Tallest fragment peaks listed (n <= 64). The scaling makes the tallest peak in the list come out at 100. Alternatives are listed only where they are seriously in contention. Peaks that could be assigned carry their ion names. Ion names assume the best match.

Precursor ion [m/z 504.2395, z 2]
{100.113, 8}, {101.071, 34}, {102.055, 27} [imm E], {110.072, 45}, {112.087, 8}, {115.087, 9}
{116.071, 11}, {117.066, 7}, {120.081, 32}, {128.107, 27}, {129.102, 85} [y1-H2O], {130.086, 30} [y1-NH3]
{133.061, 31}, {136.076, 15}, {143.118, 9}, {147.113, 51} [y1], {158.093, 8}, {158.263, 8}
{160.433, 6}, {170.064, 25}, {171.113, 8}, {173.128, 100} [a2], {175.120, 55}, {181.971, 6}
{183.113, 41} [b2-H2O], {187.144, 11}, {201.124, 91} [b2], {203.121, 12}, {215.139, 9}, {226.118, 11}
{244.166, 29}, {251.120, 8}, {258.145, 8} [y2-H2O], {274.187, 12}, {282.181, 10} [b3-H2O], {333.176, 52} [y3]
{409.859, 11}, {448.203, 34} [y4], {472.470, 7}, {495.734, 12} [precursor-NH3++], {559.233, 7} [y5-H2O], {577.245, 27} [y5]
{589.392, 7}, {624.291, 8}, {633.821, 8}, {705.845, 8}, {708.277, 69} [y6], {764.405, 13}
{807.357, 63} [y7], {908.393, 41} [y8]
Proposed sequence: VTVMEN[+0.9840]GEK (0.99)
Modifications: deamidation on N6
Formula: C41H70N10O17S
Monoisotopic mass: 1006.4641 Da
Error: +0.3 ppm
Matched intensity: 60%

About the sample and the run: The sample was obtained from Mus musculus. Sample conditions: material: brain. The digest was prepared with trypsin. Which instrument? Q Exactive.